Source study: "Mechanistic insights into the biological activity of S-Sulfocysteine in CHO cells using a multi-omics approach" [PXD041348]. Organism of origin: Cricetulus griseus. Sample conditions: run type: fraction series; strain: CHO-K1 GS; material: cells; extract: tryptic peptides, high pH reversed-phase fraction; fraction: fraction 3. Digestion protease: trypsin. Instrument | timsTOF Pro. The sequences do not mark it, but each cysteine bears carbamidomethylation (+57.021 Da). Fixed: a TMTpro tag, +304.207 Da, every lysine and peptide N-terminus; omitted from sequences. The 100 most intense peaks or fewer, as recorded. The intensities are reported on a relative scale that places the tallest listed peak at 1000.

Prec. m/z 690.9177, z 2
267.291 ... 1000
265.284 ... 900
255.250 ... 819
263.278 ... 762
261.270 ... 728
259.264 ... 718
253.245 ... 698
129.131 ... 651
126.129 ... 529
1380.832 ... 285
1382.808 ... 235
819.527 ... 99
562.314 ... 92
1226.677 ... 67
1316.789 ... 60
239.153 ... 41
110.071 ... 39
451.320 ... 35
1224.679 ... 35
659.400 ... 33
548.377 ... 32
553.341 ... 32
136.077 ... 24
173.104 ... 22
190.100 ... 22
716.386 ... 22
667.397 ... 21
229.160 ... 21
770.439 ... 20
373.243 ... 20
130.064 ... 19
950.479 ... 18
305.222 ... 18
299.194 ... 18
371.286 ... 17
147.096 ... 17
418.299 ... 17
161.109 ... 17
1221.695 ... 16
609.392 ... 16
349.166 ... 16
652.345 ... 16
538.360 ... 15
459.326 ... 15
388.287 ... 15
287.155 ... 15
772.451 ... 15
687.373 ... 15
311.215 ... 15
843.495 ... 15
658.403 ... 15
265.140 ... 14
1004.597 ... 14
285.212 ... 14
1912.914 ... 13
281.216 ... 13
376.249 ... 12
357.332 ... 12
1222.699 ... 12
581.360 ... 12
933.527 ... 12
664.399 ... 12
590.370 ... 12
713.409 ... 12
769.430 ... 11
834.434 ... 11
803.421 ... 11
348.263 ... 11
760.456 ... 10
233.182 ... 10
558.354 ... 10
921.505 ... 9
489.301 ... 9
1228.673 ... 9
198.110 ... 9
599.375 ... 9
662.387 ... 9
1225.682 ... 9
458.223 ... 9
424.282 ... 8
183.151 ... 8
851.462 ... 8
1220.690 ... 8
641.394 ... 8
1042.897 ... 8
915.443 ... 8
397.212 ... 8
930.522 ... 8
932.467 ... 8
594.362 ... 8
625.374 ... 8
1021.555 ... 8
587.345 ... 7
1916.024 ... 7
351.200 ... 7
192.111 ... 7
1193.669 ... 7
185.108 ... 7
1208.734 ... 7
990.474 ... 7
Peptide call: QEPIASK (prob. 90%)
Elemental formula: C49[13C]14H107N11[15N]4O18 | Precursor error: -4.4 ppm | Matched intensity: 20% | Backbone bonds with an ion: 4 of 6 | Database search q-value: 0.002 | Residues whose order the peaks leave open: Q1-E2, P3-I4
Annotated peaks: 129.131 is tag reporter | 126.129 is tag reporter | 1380.832 is precursor | 819.527 is y5 | 562.314 is b2 | 451.320 is y1 | 609.392 is y3 | 538.360 is y2 | 772.451 is b4 | 843.495 is b5 | 930.522 is b6